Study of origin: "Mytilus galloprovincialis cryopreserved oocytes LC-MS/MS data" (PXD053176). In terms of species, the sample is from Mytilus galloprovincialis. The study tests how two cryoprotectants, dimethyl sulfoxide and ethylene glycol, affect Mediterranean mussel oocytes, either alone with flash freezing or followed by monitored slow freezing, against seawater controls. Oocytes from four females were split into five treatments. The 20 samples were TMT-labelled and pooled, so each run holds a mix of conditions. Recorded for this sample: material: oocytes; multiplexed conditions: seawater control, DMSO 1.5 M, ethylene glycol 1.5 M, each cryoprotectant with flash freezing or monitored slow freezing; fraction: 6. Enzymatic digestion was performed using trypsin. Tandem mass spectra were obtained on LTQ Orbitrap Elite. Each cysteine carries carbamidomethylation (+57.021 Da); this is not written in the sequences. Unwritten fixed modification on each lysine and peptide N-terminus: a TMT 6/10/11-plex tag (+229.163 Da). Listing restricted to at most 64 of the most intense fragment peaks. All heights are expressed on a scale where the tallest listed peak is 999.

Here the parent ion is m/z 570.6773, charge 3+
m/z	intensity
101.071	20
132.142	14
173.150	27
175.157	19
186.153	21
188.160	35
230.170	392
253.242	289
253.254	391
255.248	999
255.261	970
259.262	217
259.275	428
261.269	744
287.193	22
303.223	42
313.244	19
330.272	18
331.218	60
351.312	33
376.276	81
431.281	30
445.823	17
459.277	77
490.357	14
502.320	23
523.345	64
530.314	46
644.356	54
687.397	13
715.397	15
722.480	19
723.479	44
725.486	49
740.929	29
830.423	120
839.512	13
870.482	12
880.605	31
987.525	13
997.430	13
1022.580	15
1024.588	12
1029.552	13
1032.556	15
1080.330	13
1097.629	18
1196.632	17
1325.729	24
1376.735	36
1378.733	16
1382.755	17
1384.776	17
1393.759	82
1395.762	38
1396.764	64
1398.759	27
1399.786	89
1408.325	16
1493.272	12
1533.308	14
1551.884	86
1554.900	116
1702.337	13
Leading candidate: TQANADKFK (probable)
Mass error: +1.2 ppm | Cleavages seen: 8 of 8 | Neutral mass: 1709.010 Da
What each peak is:
230.170 cleaved tag
830.423 b6
376.276 y1
459.277 b2
523.345 y2
331.218 b1
644.356 b4
530.314 b3
303.223 a1
880.605 y3
431.281 a2
502.320 a3
101.071 Imm-Q
715.397 b5
687.397 a5